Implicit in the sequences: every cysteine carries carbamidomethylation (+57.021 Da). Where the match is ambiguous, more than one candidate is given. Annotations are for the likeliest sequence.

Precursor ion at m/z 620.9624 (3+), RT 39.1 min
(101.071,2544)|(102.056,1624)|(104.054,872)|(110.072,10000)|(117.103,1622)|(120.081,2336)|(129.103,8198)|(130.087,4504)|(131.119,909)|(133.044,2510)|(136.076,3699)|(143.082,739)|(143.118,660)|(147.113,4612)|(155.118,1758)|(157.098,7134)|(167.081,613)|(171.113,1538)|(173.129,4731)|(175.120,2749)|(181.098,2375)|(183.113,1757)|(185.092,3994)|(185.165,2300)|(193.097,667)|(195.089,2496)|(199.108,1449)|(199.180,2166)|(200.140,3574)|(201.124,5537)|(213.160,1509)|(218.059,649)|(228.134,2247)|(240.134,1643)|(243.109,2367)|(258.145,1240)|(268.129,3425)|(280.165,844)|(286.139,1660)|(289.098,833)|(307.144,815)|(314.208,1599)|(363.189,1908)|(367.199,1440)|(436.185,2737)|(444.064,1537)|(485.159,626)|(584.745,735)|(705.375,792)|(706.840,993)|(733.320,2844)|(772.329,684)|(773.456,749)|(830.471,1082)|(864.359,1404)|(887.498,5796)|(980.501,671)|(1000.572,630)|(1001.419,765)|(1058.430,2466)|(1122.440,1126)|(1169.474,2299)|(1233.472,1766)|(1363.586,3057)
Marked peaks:
147.113 → y1
436.185 → y3
268.129 → y4++
1122.440 → y9
1363.586 → y11
185.092 → b2
286.139 → b3
129.103 → y1-H2O
130.087 → y1-NH3
864.359 → y7-CH4SO
1001.419 → y8-CH4SO
1233.472 → y10-NH3
167.081 → b2-H2O
367.199 → b4-H2O
157.098 → a2
258.145 → a3
314.208 → int TVI
101.071 → Imm-Q
102.056 → Imm-E
104.054 → Imm-M
110.072 → Imm-H
133.044 → Imm-C(cam)
Likeliest peptide: SPTVILQGHM[+15.9949]DMVCEK
Match confidence: uncertain, 45%
Alternatives: SPTVILQGHMDM[+15.9949]VCEK, uncertain, 45%
The site of the modification is ambiguous.
Neutral mass: 1859.865 Da

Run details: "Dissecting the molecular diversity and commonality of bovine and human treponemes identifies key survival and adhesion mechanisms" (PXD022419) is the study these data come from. The sample: material: cell pellet. The proteins were cleaved with trypsin. The data come from Q Exactive.